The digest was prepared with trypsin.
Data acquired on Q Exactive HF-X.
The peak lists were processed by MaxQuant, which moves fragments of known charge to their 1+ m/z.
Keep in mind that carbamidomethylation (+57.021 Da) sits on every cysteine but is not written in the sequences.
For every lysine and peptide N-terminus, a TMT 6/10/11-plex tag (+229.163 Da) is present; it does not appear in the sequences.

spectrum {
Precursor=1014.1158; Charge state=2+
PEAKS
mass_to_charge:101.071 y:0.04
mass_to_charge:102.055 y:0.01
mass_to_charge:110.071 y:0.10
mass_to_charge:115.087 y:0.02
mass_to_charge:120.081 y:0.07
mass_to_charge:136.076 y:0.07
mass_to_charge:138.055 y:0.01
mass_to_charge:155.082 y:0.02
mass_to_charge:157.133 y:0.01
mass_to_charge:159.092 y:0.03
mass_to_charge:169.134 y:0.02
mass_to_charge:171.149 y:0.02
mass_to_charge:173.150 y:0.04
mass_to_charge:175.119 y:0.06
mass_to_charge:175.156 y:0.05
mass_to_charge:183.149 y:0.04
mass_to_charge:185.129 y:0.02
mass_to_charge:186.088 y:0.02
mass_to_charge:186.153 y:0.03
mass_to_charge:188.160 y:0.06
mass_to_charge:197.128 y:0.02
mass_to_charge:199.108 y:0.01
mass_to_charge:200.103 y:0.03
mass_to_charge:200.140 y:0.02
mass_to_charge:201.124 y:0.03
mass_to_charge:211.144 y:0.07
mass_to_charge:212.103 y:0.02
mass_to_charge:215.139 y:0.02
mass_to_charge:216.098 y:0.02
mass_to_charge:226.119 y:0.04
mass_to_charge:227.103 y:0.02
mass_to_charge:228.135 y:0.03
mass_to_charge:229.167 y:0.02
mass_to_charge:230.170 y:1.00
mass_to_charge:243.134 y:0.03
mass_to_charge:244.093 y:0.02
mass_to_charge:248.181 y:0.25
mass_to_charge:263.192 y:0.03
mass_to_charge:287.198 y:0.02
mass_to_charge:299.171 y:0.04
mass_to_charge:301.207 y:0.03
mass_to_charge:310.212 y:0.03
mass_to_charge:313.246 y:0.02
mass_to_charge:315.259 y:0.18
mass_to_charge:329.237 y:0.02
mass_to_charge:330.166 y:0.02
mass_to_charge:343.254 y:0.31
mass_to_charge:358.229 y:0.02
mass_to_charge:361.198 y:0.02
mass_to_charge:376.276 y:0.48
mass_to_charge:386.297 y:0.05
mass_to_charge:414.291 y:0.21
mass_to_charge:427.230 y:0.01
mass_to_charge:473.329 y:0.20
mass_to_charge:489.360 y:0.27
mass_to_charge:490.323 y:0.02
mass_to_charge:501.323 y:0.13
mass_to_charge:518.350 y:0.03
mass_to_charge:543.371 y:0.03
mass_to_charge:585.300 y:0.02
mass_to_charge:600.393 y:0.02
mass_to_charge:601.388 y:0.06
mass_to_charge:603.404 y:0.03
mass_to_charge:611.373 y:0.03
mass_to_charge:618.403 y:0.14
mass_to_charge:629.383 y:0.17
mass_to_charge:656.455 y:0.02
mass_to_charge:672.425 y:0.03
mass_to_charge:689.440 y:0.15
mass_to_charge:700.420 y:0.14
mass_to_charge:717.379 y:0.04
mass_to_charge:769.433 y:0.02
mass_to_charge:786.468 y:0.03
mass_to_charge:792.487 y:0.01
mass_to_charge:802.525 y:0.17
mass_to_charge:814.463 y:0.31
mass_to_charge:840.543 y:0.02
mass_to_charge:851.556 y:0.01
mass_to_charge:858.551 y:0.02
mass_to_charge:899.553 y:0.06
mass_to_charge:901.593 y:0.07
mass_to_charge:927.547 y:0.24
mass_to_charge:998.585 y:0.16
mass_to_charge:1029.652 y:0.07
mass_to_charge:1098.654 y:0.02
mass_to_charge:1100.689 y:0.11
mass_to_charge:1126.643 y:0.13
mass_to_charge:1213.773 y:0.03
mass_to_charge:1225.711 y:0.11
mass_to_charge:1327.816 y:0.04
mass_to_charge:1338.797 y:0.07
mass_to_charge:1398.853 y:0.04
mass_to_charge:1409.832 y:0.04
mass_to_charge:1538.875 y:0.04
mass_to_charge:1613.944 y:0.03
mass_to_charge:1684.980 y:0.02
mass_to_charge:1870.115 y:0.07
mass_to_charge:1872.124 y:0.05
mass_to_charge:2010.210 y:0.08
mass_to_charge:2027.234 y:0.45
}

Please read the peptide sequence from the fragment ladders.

Precursor (2+) at m/z 1014.1158: neutral mass 2026.217 Da.

y ladder (C-terminus first), start = water + proton (19.018):
y1 376.276: +357.258 = K(+229.16)
y2 489.360: +113.084 = L/I
y3 618.403: +129.043 = E
y4 689.440: +71.037 = A
y5 802.525: +113.085 = L/I
y6 901.593: +99.068 = V
y7 1029.652: +128.059 = Q
y8 1100.689: +71.037 = A
y9 1213.773: +113.084 = L/I
y10 1327.816: +114.043 = N
y11 1398.853: +71.037 = A
y13 1613.944: +215.091 = tentatively N + T, or Q + S, order unknown
y14 1684.980: +71.036 = A
Intact peptide (MH+) less the final y ion: 342.24 = L/I with the terminal +229.16

For the b series, read from the N-terminus and start from a proton (1.007):
b1 343.254: +342.247 = L/I with the terminal +229.16
b2 414.291: +71.037 = A
b3 501.323: +87.032 = S
b4 629.383: +128.060 = Q
b5 700.420: +71.037 = A
b6 814.463: +114.043 = N
b7 927.547: +113.084 = L/I
b8 998.585: +71.038 = A
b9 1126.643: +128.058 = Q
b10 1225.711: +99.068 = V
b11 1338.797: +113.086 = L/I
b12 1409.832: +71.035 = A
b13 1538.875: +129.043 = E
Whole peptide (MH+, less water) minus the last b ion: 470.34 = tentatively K(+229.16) + L/I, order unknown

For the matched peptide, LASQANIAQVLAELK, the calculated mass is 2026.219 Da. The masses do not tell L from I, so that choice is not read from the ladders.

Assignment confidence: secure
Ion assignments: 101.071 -> immonium Q, 102.055 -> immonium E, 157.133 -> internal IA-CO, 185.129 -> internal IA, 186.088 -> internal AN, 200.103 -> internal QA, 200.140 -> internal NI-CO, 215.139 -> internal EL-CO, 216.098 -> internal SQ, 228.135 -> internal NI, 230.170 -> intact tag, 243.134 -> internal EL, 299.171 -> internal ANI, 315.259 -> a1, 343.254 -> b1, 376.276 -> y1, 386.297 -> a2, 414.291 -> b2, 427.230 -> internal QANI, 473.329 -> a3, 489.360 -> y2, 501.323 -> b3, 600.393 -> y3-H2O, 601.388 -> a4, 611.373 -> b4-H2O, 618.403 -> y3, 629.383 -> b4, 672.425 -> a5, 689.440 -> y4, 700.420 -> b5, 786.468 -> a6, 802.525 -> y5, 814.463 -> b6, 899.553 -> a7, 901.593 -> y6, 927.547 -> b7, 998.585 -> b8, 1029.652 -> y7, 1098.654 -> a9, 1100.689 -> y8, 1126.643 -> b9, 1213.773 -> y9, 1225.711 -> b10, 1327.816 -> y10, 1338.797 -> b11, 1398.853 -> y11, 1409.832 -> b12, 1538.875 -> b13, 1613.944 -> y13, 1684.980 -> y14, 2027.234 -> precursor